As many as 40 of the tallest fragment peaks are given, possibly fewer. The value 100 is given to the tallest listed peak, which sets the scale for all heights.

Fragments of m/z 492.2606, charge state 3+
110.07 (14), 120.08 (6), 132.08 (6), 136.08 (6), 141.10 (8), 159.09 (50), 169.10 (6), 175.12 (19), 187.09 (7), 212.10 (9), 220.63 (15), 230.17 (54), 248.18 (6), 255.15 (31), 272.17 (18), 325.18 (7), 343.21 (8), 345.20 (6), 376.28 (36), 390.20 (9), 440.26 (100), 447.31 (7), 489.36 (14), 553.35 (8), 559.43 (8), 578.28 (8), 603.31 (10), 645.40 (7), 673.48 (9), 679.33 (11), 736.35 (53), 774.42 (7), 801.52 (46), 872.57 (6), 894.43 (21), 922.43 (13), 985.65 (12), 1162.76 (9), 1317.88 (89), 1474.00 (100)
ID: (tmt)-C(cam)TSTGWIPAPR, near certain, 99%
Molecular formula: C62[13C]4H104N17[15N]O18S
Calculated monoisotopic mass: 1473.7601 Da
Precursor mass error: -0.1 ppm
Intensity explained: 50%
Bond coverage: 9 of 10
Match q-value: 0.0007
Observed mass: 1473.760 Da
Ion assignments:
141.10,int(PA-CO)
159.09,imm W
169.10,int(PA)
175.12,y1
220.63,y4^2+
230.17,whole tag
255.15,y2-NH3
272.17,y2
343.21,y3
390.20,b1
440.26,y4
553.35,y5
578.28,b3
679.33,b4
736.35,b5
894.43,a6
922.43,b6

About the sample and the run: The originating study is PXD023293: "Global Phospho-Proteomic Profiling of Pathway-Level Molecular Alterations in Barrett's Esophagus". Taxonomy: Homo sapiens. Enzyme used for proteolysis: trypsin. Spectra from Q Exactive HF-X. Processing: isotope clusters collapsed and converted to charge 1; other peaks left as measured.